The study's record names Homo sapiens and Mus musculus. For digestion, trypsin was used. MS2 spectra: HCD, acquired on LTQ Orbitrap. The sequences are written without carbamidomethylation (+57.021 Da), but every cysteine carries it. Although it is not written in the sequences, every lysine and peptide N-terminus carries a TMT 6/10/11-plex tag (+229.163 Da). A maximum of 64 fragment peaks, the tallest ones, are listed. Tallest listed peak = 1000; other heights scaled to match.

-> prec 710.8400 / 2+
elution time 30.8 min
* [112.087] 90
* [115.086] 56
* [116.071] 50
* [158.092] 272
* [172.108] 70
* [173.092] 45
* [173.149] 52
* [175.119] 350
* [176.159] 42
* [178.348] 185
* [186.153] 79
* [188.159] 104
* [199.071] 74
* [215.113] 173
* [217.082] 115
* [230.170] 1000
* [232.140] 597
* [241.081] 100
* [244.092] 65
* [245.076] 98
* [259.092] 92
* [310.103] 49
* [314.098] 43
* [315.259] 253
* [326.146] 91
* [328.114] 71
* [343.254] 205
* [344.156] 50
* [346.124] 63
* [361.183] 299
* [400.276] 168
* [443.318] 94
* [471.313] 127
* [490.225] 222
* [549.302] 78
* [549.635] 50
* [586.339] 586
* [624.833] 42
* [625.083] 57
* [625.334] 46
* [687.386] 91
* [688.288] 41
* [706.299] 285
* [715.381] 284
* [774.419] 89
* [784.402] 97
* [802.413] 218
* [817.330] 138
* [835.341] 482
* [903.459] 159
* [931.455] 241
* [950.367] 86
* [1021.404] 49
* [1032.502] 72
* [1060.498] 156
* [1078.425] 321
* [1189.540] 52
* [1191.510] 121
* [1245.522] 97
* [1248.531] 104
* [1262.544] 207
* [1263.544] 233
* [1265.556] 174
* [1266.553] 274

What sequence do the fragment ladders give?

The precursor ion at m/z 710.8400 carries charge 2+, so its neutral mass is 1419.665 Da.

We read the y series from the C-terminus, starting from water plus a proton (19.018):
y1 175.119: +156.101 = R
y2 232.140: +57.021 = G
y3 361.183: +129.043 = E
y4 490.225: +129.042 = E
y6 706.299: +216.074 = possibly D + T, or E + S (order not shown)
y7 835.341: +129.042 = E
y8 950.367: +115.026 = D
y9 1021.404: +71.037 = A
y10 1078.425: +57.021 = G
Subtracting the last y ion from MH+: 342.25 = L/I with the terminal +229.16

The b series goes from the N-terminus, and its starting value is a proton (1.007):
b1 343.254: +342.247 = L/I with the terminal +229.16
b2 400.276: +57.022 = G
b3 471.313: +71.037 = A
b4 586.339: +115.026 = D
b5 715.381: +129.042 = E
b6 802.413: +87.032 = S
b7 931.455: +129.042 = E
b8 1060.498: +129.043 = E
b9 1189.540: +129.042 = E
Interval from the last b ion to the full peptide (MH+ less H2O): 213.12 = possibly G + R, or N + V (order not shown)

Peptide match LGADESEEEGR; calc. mass 1419.668 Da. Note that the steps do not separate L from I.

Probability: 99%
Peak identities:
  112.087 imm. R-NH3
  158.092 y1-NH3
  175.119 y1
  199.071 internal-ES-H2O
  215.113 y2-NH3
  217.082 internal-ES
  230.170 whole tag
  232.140 y2
  241.081 internal-EE-H2O
  244.092 internal-GAD
  245.076 internal-DE
  259.092 internal-EE
  315.259 a1
  328.114 internal-ESE-H2O
  343.254 b1
  344.156 y3-NH3
  346.124 internal-ESE
  361.183 y3
  400.276 b2
  443.318 a3
  471.313 b3
  490.225 y4
  586.339 b4
  687.386 a5
  688.288 y6-H2O
  706.299 y6
  715.381 b5
  774.419 a6
  784.402 b6-H2O
  802.413 b6
  817.330 y7-H2O
  835.341 y7
  903.459 a7
  931.455 b7
  950.367 y8
  1021.404 y9
  1032.502 a8
  1060.498 b8
  1078.425 y10
  1189.540 b9